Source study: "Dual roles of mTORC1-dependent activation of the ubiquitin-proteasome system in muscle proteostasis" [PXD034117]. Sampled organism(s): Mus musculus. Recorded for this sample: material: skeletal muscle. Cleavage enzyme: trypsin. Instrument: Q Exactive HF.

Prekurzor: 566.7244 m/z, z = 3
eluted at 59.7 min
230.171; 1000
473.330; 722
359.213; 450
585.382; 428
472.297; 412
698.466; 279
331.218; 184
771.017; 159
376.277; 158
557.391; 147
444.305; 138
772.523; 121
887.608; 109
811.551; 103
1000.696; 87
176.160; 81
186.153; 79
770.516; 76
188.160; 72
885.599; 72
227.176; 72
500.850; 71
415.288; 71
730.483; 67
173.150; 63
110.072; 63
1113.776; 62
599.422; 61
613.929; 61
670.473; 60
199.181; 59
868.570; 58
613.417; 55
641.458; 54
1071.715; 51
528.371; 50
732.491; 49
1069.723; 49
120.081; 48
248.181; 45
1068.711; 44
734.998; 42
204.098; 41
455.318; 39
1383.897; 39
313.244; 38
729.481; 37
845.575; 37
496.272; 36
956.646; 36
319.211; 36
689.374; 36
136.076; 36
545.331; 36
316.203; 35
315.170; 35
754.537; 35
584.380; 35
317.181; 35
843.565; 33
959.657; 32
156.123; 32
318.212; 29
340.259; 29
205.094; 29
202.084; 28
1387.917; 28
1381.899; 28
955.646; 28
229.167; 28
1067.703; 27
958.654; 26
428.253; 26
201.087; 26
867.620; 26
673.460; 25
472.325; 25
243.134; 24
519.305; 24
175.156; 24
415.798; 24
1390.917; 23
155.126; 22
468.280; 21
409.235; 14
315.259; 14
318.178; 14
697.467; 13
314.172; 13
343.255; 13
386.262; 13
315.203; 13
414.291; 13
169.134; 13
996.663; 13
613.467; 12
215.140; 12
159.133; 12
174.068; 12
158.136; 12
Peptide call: (tmt)-ELILLGK(tmt)PK(tmt) - secure, 99%
Mods: a TMT 6/10/11-plex tag on the N-terminus, a TMT 6/10/11-plex tag on K7 and a TMT 6/10/11-plex tag on K9; Error: +5.3 ppm; Explained intensity: 65%; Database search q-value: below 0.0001; From protein: Transcription factor A, mitochondrial (Tfam, P40630); Location: 147-155; Species: Mus musculus
Annotation:
376.277,y1
473.330,y2
415.798,y3 2+
887.608,y4
444.305,y4 2+
1000.696,y5
500.850,y5 2+
1113.776,y6
557.391,y6 2+
613.929,y7 2+
670.473,y8 2+
359.213,b1
472.297,b2
585.382,b3
698.466,b4
811.551,b5
868.570,b6
613.417,b7 2+
455.318,y2-H2O
331.218,a1
199.181,internal-LI-CO
227.176,internal-LI
340.259,internal-LIL
415.288,internal-GK(tmt)
528.371,internal-LGK(tmt)
641.458,internal-LLGK(tmt)
230.171,whole tag